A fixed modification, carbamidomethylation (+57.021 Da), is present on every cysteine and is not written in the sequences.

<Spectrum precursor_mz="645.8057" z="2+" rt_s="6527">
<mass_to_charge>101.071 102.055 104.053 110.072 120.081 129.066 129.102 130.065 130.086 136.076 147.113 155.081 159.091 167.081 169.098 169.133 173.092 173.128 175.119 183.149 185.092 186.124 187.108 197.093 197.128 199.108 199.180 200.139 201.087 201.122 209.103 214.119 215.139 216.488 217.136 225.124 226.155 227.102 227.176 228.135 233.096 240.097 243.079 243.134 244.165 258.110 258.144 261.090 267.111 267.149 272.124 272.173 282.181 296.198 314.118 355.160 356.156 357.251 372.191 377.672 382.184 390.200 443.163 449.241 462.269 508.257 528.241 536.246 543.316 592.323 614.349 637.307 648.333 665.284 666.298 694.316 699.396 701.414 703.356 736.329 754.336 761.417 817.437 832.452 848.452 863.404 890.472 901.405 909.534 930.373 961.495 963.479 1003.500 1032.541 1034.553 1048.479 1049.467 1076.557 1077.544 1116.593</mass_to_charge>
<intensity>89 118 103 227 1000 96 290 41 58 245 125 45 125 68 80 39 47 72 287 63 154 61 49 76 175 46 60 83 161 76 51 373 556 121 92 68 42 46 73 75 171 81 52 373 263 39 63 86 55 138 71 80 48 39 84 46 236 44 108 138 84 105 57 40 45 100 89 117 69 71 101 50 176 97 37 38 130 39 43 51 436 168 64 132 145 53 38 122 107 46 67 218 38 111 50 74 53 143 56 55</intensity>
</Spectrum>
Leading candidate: EIFFPETAHEA [high, 99%]
Molecular formula: C60H83N13O19 | Calculated monoisotopic mass: 1289.5928 Da | Mass error: +3.1 ppm | Neutral mass: 1289.597 Da | Order taken from the database: E1-I2, P5-E6, T7-A8, H9-A11
Annotation:
a1 102.055
Imm-H 110.072
Imm-F 120.081
y2-H2O 201.087
a2 215.139
b2-H2O 225.124
b2 243.134
y3 356.156
b3-H2O 372.191
y7^2 377.672
b3 390.200
y5 528.241
internal-PETAH 536.246
internal-PETAHE 665.284
y7-H2O 736.329
y7 754.336
y8 901.405
y9 1048.479
Looks chimeric with: VNLDSLGESISR, 2+, precursor 645.34. Ions: y1 175.119, b2 214.119, y4 462.269, y6 648.333, y7 761.417, y8 848.452, y9 963.479, y10 1076.557

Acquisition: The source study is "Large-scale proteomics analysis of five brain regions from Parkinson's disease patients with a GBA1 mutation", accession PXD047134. Taxon: Homo sapiens. Conditions of this sample: material: brain tissue; clinical group: idiopathic Parkinson's disease. enzyme=trypsin. Mass spectrometer: Q Exactive HF. Fragmentation method: HCD.